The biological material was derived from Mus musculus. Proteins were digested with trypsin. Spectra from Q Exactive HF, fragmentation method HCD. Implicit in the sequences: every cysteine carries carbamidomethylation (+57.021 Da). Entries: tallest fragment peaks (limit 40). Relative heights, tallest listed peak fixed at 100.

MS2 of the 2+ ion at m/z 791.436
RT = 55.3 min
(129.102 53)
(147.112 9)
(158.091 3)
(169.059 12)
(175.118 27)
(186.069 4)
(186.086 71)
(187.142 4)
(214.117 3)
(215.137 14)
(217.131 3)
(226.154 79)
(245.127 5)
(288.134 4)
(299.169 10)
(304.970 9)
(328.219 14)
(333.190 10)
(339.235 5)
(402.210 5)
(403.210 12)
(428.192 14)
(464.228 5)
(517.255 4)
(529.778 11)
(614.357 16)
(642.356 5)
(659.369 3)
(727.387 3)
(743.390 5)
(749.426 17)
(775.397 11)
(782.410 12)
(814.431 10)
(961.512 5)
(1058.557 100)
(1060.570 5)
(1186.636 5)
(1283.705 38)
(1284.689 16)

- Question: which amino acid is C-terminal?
  Arginine, symbol R.

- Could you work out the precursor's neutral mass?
  1580.857 Da, which is the difference m/z − 1.00728 multiplied by 2.

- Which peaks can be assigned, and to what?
  y1 +R	175.118
y6	614.357
y7 +E	743.390
y8 +A	814.431
y9 +F	961.512
y10 +P	1058.557
y10^2	529.778
y11 +K	1186.636
y12 +P	1283.705
y12^2	642.356
b2 +GQ	186.086
b3 +L	299.169
b2-NH3	169.059
a2	158.091
int PF-CO	217.131
int PK	226.154
int PF	245.127
int LPK	339.235

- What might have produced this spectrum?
  1. GQLPKPFAEGPLATR	0.99

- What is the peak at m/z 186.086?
  The peak at m/z 186.086 is b2: the first 2 residues (GQ), charge 1+.

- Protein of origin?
  Alpha-1,2-mannosyltransferase ALG9 (Alg9, Q8VDI9), residues 496 to 510.

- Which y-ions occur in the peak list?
  y1, y6, y7, y8, y9, y10, y11 and y12.

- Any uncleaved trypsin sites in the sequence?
  No, none.